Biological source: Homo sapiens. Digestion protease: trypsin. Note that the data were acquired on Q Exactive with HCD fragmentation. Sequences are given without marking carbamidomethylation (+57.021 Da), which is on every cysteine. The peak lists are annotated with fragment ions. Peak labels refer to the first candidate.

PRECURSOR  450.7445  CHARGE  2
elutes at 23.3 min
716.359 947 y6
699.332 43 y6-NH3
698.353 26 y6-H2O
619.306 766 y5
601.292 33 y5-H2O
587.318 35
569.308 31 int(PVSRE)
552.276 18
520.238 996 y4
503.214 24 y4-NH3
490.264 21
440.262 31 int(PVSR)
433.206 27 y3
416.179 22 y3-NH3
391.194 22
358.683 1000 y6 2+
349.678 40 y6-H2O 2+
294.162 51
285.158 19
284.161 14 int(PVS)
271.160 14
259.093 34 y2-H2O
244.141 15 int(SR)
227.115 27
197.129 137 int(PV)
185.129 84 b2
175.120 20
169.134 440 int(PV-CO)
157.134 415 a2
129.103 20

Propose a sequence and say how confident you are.
#1 AIPVSREE (confident)

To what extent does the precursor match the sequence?
The error is +3.6 ppm, given a calculated m/z of 450.7429.

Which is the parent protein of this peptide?
Alpha-crystallin A chain (CRYAA, P02489), residues 158 to 165.

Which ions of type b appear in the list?
b2.